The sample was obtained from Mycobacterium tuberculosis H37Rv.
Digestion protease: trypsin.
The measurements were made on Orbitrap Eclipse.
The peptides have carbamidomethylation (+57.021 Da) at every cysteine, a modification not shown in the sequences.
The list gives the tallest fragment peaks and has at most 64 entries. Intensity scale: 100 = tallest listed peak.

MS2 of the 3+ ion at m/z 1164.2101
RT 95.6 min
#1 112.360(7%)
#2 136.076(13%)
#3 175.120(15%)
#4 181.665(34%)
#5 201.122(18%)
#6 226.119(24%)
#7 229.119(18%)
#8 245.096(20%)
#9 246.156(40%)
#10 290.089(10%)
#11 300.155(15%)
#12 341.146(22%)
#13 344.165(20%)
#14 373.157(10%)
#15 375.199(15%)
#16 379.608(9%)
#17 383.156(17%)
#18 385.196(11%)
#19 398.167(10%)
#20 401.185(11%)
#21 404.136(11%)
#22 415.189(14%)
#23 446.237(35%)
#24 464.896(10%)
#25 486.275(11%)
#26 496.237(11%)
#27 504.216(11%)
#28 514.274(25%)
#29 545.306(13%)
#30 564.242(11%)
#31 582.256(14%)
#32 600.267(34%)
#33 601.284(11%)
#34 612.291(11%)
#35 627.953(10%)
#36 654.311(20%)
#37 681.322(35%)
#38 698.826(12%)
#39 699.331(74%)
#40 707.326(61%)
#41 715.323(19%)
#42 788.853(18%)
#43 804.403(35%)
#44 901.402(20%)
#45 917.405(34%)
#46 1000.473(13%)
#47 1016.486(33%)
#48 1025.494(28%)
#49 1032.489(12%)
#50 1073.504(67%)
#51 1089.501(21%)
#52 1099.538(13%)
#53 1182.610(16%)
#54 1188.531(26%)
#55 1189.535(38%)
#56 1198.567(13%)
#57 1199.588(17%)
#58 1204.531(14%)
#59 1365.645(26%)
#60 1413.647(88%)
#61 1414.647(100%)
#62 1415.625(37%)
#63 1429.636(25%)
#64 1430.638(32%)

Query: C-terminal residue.
Arginine, symbol R.

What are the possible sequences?
1. DLADQGVPM(ox)VGISSNDVVTYPQDGPDQMVAEAR (99%)

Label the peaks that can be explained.
immonium Y 136.076
y1 175.120
a2 201.122
internal PQ 226.119
b2 229.119
internal PM(ox) 245.096
y2 246.156
b3 300.155
internal PQD 341.146
internal VPM(ox) 344.165
y3 375.199
internal PQDG 398.167
internal GVPM(ox) 401.185
b4 415.189
y4 446.237
internal PM(ox)VGI 514.274
y5 545.306
b6-18 582.256
b6 600.267
b7-18 681.322
b7 699.331
y13(2+) 707.326
y14(2+) 788.853
y7 804.403
y9 1016.486
y10 1073.504
y11 1188.531
y11 isotope 1189.535
y13 1413.647
y13 isotope 1414.647

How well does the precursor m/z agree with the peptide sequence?
Theory gives m/z 1164.2082; the error is then +1.6 ppm.

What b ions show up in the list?
b2, b3, b4, b6 and b7.

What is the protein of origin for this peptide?
Conserved protein (Rv1732c, P71990), residues 63 to 95.

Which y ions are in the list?
y1, y2, y3, y4, y5, y7, y9, y10, y11, y13 and y14.